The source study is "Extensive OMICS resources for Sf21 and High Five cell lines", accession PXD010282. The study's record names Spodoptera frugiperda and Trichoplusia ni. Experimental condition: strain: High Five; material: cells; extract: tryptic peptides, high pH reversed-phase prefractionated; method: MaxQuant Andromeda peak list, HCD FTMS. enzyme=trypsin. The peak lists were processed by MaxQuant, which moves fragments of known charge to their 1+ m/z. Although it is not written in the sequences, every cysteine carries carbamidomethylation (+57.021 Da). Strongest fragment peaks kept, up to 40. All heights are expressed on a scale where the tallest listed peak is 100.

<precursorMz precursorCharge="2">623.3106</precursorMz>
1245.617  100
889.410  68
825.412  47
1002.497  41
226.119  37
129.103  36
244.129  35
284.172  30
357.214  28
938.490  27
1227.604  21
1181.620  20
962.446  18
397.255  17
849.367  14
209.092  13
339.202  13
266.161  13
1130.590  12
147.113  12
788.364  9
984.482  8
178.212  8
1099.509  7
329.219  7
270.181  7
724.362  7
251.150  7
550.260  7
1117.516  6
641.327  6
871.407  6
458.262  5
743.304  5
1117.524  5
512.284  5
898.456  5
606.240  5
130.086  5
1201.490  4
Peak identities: 129.103 = y1-H2O; 130.086 = y1-NH3; 147.113 = y1; 226.119 = b2-H2O; 244.129 = b2; 251.150 = IH internal; 266.161 = y2-H2O; 284.172 = y2; 329.219 = a3; 339.202 = b3-H2O; 357.214 = b3; 397.255 = y3; 458.262 = b4; 512.284 = y4; 550.260 = b9++; 641.327 = y5; 724.362 = y6-CH4SO; 788.364 = y6; 825.412 = y7-CH4SO; 849.367 = b7; 871.407 = y7-H2O; 889.410 = y7; 898.456 = b8-CH4SO; 938.490 = y8-CH4SO; 962.446 = b8; 984.482 = y8-H2O; 1002.497 = y8; 1099.509 = b9; 1130.590 = y9; 1245.617 = precursor
Top candidate: DKITM[+15.9949]EDIHK
Confidence: 0.99
Lower-ranked matches: none
PTMs: oxidation on M5 | Formula: C52H88N14O19S | Theoretical neutral mass: 1244.6071 Da | Precursor mass error: -0.4 ppm | Intensity explained: 87% | Bonds covered: 9 of 9 | Precursor neutral mass: 1244.607 Da | Stretches of unproven order: none